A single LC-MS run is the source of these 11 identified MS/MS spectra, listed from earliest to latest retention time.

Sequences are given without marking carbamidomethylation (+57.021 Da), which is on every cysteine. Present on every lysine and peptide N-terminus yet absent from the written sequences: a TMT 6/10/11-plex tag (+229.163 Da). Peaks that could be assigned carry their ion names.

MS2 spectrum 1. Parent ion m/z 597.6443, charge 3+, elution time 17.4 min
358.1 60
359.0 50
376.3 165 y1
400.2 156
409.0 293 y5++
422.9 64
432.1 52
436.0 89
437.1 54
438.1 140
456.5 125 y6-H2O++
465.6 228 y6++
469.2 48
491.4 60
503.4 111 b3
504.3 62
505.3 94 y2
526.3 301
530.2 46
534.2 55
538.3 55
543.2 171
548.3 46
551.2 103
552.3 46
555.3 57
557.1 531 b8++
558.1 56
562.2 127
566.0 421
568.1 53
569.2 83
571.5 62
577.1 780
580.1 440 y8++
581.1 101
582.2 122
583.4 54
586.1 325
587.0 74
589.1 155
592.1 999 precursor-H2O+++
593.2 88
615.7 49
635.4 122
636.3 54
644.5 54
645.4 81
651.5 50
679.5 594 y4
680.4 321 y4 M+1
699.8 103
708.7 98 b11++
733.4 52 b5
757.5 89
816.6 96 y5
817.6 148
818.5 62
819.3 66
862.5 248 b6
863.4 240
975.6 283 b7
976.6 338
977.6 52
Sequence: TGDETELHSSEK [99%]
Modifications: only the fixed ones
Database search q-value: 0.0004
Residues whose order the peaks leave open: T1-D3

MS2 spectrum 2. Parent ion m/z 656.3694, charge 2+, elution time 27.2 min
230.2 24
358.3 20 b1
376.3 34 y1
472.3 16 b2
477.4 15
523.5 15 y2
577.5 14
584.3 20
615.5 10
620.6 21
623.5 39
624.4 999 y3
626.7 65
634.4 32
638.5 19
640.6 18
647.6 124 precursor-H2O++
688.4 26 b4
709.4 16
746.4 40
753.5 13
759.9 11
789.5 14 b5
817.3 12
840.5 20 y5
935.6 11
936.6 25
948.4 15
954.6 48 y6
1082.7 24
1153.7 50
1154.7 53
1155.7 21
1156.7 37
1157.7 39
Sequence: QNSETFK [99%]
Modifications: only the fixed ones
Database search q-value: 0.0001
Residues whose order the peaks leave open: S3-E4

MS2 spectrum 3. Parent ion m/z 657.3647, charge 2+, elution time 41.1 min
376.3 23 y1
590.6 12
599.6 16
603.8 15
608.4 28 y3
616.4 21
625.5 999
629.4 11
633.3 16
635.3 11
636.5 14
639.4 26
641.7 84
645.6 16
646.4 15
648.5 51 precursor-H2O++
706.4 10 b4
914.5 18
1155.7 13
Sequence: SLM[Oxidation]ETMK [90%]
Modifications: oxidation on M3
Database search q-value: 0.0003
Residues whose order the peaks leave open: S1-E4, T5-M6

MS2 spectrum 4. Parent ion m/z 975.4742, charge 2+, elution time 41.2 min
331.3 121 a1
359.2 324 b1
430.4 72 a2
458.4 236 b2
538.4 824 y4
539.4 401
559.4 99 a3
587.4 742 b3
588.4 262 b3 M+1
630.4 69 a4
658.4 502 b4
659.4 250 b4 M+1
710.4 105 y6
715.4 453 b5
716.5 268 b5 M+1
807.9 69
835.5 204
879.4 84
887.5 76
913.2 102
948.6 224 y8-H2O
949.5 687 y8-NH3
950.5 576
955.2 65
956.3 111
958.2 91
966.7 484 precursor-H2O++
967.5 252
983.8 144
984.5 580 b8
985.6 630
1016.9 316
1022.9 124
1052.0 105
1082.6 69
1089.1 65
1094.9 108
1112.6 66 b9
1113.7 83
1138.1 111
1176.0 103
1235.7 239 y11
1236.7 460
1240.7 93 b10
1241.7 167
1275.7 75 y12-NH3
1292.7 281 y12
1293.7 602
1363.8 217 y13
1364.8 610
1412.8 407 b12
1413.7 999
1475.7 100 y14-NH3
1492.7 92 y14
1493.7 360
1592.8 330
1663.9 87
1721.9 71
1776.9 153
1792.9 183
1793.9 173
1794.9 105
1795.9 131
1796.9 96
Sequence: EVEAGPGDQQGDSYLR [99%]
Modifications: only the fixed ones
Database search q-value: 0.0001
Residues whose order the peaks leave open: P6-D8, G11-D12, S13-R16

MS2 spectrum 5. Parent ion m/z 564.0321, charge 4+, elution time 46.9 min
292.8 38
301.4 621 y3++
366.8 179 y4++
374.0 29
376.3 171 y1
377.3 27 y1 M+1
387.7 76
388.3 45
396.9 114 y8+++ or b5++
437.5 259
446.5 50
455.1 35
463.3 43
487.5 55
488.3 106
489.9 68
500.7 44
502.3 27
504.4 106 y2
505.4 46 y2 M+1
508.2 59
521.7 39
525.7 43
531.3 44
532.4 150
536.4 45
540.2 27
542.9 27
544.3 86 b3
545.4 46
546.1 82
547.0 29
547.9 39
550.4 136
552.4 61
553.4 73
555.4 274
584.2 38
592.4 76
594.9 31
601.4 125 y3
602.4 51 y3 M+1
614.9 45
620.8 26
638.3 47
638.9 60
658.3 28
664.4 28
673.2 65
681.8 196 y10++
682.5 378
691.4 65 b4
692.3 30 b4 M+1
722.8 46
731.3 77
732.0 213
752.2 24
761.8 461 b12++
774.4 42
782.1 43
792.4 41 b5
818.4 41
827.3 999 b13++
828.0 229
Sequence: EANFTVSSM[Oxidation]HGDMPQK [95%]
Modifications: oxidation on M9
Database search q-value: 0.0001
Residues whose order the peaks leave open: E1-N3, S7-D12

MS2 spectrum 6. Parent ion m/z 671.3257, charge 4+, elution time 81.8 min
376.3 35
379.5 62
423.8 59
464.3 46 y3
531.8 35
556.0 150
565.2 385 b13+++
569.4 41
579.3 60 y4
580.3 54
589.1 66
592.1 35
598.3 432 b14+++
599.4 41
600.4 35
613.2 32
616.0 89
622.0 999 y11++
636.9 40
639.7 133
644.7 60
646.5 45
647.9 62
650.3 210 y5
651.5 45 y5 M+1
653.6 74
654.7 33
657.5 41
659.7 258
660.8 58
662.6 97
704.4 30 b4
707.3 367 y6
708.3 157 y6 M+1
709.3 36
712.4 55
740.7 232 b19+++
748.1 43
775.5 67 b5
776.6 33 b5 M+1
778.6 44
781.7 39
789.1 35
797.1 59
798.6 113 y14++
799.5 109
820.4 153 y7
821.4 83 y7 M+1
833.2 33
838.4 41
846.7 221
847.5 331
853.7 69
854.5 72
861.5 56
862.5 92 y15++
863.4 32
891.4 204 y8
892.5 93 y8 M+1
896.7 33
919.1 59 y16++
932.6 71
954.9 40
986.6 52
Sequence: EMLTAALQTDHDHVAIGADCER [99%]
Modifications: only the fixed ones
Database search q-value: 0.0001
Residues whose order the peaks leave open: E1-T4, T9-H11, D12-H13, C20-R22

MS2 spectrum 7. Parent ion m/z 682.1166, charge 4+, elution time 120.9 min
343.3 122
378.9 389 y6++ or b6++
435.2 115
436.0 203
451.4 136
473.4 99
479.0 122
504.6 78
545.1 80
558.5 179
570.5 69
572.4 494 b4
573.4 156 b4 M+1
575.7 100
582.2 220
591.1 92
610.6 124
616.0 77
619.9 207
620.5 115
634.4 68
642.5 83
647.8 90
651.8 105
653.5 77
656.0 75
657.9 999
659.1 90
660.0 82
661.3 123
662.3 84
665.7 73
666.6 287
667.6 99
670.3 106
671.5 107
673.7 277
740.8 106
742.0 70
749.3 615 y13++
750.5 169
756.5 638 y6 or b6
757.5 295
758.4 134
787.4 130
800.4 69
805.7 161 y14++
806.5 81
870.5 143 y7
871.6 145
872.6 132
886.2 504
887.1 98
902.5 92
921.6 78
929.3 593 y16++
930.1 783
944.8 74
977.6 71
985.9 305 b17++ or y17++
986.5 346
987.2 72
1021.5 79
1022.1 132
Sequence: AAAELALSCLPHAHALNPNEIQR [99%]
Modifications: only the fixed ones
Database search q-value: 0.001
Residues whose order the peaks leave open: A1-E4, L5-L7, S8-C9, P11-L16, N17-R23

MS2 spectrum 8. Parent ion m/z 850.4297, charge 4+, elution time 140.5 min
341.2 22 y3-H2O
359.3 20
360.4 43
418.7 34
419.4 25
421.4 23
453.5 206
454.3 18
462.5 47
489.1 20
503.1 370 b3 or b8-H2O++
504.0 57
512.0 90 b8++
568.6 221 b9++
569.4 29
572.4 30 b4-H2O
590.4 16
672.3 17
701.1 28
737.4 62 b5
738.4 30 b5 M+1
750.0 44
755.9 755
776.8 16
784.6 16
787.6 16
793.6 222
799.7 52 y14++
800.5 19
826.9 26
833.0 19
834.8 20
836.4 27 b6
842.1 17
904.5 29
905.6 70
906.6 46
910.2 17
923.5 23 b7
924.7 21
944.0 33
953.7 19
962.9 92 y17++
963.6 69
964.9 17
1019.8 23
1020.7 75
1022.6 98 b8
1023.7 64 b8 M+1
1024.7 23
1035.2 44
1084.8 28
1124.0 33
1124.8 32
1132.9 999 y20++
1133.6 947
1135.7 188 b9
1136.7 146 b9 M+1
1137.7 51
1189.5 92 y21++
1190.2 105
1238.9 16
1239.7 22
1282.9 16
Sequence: TTASM[Oxidation]VSVLPQDPTQPCVHFLTATPDPSR [90%]
Modifications: oxidation on M5
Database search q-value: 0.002
Residues whose order the peaks leave open: T1-M5, P10-D12, P13-Q15, P16-R29

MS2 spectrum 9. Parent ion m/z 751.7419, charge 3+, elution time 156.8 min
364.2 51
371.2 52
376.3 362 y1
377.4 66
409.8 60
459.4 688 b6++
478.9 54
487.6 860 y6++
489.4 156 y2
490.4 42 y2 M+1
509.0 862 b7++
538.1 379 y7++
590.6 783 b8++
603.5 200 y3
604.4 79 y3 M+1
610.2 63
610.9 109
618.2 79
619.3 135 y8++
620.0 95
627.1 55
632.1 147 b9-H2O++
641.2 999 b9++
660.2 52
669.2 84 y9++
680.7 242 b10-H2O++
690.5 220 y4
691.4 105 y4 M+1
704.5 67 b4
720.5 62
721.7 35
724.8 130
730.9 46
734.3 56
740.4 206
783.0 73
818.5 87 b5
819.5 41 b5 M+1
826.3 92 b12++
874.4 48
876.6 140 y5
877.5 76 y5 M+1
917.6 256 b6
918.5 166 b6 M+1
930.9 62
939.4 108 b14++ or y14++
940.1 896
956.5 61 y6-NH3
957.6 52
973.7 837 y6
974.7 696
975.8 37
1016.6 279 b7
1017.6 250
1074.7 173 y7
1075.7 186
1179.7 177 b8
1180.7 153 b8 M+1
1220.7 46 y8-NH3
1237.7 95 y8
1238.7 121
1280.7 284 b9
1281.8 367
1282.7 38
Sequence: M[Oxidation]NNVNVVYTPWSNLK [99%]
Modifications: oxidation on M1
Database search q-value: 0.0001
Residues whose order the peaks leave open: M1-V4

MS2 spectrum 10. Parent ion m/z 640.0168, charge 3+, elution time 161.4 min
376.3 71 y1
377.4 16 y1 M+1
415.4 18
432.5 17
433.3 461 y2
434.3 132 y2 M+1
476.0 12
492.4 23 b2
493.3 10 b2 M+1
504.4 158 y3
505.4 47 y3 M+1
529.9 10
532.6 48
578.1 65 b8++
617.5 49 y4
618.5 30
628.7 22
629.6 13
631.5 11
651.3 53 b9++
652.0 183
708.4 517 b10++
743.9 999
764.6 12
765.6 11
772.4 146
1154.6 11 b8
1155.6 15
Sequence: YVTGACCLFLAGK [99%]
Modifications: only the fixed ones
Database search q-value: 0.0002
Residues whose order the peaks leave open: Y1-V2, T3-L8

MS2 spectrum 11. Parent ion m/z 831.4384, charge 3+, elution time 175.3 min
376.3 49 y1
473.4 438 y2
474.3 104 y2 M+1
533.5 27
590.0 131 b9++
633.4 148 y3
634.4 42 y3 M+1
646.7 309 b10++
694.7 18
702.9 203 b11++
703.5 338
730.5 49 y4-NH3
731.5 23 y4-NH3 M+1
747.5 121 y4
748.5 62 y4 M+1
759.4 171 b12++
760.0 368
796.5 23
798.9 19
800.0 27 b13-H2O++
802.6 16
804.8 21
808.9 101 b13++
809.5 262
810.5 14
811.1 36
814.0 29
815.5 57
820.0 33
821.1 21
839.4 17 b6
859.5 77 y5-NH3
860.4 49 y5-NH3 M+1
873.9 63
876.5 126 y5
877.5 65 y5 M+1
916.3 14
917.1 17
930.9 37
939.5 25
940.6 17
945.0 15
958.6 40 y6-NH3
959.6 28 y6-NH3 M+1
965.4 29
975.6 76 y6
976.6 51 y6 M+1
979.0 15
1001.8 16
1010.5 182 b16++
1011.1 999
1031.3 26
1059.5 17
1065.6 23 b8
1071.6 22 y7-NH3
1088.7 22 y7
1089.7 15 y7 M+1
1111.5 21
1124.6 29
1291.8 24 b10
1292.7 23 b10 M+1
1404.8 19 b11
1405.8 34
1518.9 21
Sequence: GM[Oxidation]GM[Oxidation]NSPELLLLVENCPK [99%]
Modifications: oxidation on M2 and oxidation on M4
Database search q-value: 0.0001
Residues whose order the peaks leave open: G1-S6, P7-E8

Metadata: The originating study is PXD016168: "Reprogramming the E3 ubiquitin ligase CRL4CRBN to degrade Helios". The sample under study is from Homo sapiens. Recorded for this sample: run type: fraction series; strain: Jurkat; material: cells; health: T-cell acute lymphoblastic leukemia cell line; time: 4 hours; tmt channels: vehicle (DMSO) x3, ALV1 1 µM, ALV2 1 µM; fraction: 11. Peptides were generated by digestion with trypsin. Setup: Orbitrap Fusion Lumos, CID. Low-resolution MS/MS; allow 0.5 m/z on fragment masses.